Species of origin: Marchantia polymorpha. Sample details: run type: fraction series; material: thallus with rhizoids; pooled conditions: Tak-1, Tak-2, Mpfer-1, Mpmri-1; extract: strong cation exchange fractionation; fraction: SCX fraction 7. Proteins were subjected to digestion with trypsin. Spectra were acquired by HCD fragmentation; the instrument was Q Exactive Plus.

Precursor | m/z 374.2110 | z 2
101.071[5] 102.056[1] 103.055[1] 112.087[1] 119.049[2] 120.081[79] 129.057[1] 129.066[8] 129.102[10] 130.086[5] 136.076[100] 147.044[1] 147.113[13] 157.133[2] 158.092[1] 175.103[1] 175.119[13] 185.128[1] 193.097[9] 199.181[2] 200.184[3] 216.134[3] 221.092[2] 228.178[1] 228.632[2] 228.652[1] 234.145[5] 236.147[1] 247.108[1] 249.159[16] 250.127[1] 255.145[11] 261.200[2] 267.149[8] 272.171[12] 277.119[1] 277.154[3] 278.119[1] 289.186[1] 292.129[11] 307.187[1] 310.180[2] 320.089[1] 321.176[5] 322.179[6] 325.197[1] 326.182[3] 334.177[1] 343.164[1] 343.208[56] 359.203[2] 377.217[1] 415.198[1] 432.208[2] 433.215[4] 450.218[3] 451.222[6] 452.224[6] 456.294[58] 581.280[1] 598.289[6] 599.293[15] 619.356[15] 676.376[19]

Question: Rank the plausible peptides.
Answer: AGYIAPR
Confidence in the match: 0.99
Could also be: n/a

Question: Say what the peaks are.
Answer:
Imm-Y	136.076
y4	456.294
y3	343.208
y6	676.376
int. YI-CO	249.159
y5	619.356
y1	175.119
y2	272.171
b3	292.129
y2-NH3	255.145
int. GY-CO	193.097
b2	129.066
a2	101.071
int. YI	277.154
y3-NH3	326.182
int. GY	221.092
int. IA-CO	157.133
y5^2	310.180
Imm-R-NH3	112.087
y4^2	228.652
y1-NH3	158.092
int. GYI	334.177
y3-H2O	325.197
int. IA	185.128

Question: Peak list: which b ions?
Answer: b2 and b3.

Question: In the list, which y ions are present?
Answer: y1, y2, y3, y4, y5 and y6.